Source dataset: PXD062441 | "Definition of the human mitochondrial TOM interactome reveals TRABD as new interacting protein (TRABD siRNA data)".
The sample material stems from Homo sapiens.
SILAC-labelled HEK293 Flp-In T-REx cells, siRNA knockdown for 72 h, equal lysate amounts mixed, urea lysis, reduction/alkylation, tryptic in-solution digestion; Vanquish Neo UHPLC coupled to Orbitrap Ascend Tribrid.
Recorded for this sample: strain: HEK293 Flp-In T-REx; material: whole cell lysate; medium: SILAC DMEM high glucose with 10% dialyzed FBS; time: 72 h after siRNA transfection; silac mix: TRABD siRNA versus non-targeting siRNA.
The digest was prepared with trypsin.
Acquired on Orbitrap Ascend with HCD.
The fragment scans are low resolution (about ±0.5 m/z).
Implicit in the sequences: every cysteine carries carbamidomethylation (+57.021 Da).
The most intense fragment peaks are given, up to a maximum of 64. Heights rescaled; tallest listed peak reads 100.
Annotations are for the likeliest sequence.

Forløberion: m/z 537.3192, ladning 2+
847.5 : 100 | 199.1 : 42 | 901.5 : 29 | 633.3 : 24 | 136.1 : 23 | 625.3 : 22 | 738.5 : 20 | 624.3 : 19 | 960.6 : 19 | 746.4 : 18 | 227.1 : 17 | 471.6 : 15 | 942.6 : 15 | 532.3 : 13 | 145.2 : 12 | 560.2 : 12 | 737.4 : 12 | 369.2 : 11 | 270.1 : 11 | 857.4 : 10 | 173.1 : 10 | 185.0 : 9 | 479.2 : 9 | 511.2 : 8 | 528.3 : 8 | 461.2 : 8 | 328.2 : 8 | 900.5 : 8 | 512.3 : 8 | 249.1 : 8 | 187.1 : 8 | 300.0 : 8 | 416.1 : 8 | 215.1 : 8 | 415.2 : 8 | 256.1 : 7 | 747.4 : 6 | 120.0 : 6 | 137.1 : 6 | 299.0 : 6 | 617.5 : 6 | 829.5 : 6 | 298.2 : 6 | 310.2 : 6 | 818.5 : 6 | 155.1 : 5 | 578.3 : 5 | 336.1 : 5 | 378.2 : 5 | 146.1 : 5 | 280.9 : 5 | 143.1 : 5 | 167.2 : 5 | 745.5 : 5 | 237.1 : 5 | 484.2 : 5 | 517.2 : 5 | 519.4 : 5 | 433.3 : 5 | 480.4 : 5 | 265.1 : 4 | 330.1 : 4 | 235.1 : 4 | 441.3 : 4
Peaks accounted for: 136.1 = imm(Y) | 155.1 = y1 | 199.1 = a2 | 227.1 = b2 | 270.1 = y2 | 310.2 = b3-H2O | 328.2 = b3 | 369.2 = y3 | 441.3 = b4 | 528.3 = precursor-H2O²⁺ | 532.3 = y4 | 633.3 = y5 | 746.4 = y6 | 747.4 = y6 13C | 829.5 = y7-H2O | 847.5 = y7 | 901.5 = b8-H2O | 960.6 = y8
Sequence: ILTLTYVDK[Label:13C(6)15N(2)]
Est. probability: 0.99
Elemental formula: C44[13C]6H84N8[15N]2O15
Explained intensity: 49%
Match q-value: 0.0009
Source protein: Signal recognition particle receptor subunit alpha (SRPRA, P08240)
Protein's organism: Homo sapiens